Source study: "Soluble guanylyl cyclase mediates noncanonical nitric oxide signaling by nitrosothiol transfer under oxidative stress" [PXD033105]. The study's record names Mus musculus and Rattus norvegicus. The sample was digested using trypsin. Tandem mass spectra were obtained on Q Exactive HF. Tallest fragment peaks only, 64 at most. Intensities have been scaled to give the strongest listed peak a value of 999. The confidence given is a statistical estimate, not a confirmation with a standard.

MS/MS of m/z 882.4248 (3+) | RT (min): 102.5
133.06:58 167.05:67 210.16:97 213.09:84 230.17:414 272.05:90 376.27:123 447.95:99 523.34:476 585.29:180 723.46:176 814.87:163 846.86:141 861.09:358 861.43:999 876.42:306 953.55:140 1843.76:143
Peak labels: {"376.27": "y1 +K(tmt)", "523.34": "y2 +F", "723.46": "y4 +TV", "953.55": "y6 +TE", "846.86": "b12++", "861.09": "p-CH4SO+++", "876.42": "p-H2O+++", "230.17": "intact tag", "861.43": "p-CH4SO+++ isotope"}
Proposed peptide: (tmt)-RNM(ox)VNEEDESQDTETVFK(tmt) 60%
Observed mass: 2644.253 Da